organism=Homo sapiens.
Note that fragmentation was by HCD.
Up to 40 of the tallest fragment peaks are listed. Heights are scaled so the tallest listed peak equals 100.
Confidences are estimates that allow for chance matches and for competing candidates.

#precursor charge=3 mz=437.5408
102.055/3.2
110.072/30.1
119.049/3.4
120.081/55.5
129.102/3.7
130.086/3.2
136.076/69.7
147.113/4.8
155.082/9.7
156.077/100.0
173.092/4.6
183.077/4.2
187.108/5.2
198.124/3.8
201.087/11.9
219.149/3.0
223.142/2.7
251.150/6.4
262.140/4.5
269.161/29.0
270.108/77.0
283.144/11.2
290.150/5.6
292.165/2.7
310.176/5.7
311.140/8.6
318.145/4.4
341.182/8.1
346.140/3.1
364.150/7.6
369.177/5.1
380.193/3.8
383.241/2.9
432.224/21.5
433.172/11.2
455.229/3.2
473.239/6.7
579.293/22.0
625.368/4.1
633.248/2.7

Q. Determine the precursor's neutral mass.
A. Subtract 1.00728 from the m/z and multiply the result by 3: 1309.601 Da.

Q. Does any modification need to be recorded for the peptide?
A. The answer is no.

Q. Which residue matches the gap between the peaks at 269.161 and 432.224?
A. The spacing of 163.063 matches tyrosine (Y), whose residue mass is 163.063.

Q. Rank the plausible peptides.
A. EAYPGDVFYLH - 99%

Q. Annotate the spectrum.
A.
156.077  y(1)
269.161  y(2)
432.224  y(3)
579.293  y(4)
290.150  y(4)^2
201.087  b(2)
364.150  b(3)
633.248  b(6)
251.150  y(2)-H2O
183.077  b(2)-H2O
346.140  b(3)-H2O
102.055  a(1)
173.092  a(2)
155.082  int. PG
270.108  int. PGD
283.144  int. FY-CO
311.140  int. FY
318.145  int. YPG
369.177  int. PGDV
433.172  int. YPGD
110.072  H immonium
120.081  F immonium
136.076  Y immonium

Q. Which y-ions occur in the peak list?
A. y1, y2, y3 and y4.

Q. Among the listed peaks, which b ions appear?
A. b2, b3 and b6.